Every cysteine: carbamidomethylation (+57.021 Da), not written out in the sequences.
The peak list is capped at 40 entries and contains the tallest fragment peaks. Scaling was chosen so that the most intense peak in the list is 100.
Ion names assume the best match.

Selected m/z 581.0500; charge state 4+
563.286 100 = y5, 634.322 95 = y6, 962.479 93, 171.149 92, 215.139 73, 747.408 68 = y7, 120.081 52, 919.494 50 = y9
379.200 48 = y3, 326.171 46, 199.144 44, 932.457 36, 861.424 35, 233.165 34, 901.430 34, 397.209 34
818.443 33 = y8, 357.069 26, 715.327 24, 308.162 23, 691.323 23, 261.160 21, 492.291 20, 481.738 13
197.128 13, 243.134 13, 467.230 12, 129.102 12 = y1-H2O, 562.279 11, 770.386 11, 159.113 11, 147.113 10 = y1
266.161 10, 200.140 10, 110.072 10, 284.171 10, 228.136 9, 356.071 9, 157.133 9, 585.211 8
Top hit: YPGIADRMQKEITALAPSTMK (highly likely, 90%)
Mods: none | Elemental formula: C101H169N27O31S2 | Calculated mass: 2320.1919 Da | Error: -9.0 ppm | Intensity explained: 32% | Bonds covered: 7 of 20 | Observed mass: 2320.171 Da | Order taken from the database: Y1-I12, P17-S18, T19-M20

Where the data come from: The sample derives from Homo sapiens. How were the ions fragmented? By HCD.